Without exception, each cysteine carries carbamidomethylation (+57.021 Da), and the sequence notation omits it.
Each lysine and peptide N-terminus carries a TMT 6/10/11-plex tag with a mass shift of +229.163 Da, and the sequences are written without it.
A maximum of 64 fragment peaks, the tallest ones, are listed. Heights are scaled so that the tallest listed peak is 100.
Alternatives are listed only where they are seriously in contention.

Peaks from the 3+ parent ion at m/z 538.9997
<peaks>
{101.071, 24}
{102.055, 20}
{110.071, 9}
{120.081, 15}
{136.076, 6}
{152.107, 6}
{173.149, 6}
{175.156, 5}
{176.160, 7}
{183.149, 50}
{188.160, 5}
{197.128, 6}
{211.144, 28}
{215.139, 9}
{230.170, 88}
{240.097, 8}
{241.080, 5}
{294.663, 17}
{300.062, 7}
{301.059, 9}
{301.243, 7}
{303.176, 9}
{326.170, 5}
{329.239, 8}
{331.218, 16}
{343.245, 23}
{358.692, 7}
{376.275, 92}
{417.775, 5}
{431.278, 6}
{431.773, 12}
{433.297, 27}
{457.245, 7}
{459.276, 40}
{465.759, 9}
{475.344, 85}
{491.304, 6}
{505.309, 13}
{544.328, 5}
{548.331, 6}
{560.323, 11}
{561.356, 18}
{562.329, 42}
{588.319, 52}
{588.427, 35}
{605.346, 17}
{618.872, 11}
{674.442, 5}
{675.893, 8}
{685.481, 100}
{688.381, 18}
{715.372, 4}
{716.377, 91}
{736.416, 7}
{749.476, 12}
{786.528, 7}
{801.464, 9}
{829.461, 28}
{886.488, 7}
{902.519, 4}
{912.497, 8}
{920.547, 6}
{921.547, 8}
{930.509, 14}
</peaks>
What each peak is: y4 685.48, y1 376.28, b4 716.38, tag ion 230.17, y2 475.34, b3 588.32, int. PL-CO 183.15, b2 459.28, y3 588.43, int. PL 211.14, b5 829.46, immonium Q 101.07, y4 2+ 343.25, immonium E 102.06, a4 688.38, b1 331.22, b6 930.51, a3 560.32, int. LT 215.14, a5 801.46, b6-H2O 912.50, y5 786.53, int. LT-H2O 197.13, a2 431.28, a6 902.52
Peptide: TQEQLTPLVK 99%
Modifications: only the fixed ones | Chemical formula: C67[13C]8H129N15[15N]2O21 | Theoretical neutral mass: 1613.9758 Da | Explained intensity: 70% | Bond coverage: 9 of 9 | Protein's organism: Canis lupus | Precursor neutral mass: 1613.977 Da

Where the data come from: The sample analysed here came from Canis lupus familiaris. Sample conditions: material: cerebrospinal fluid. The digesting enzyme was trypsin. Acquisition instrument: Q Exactive Plus.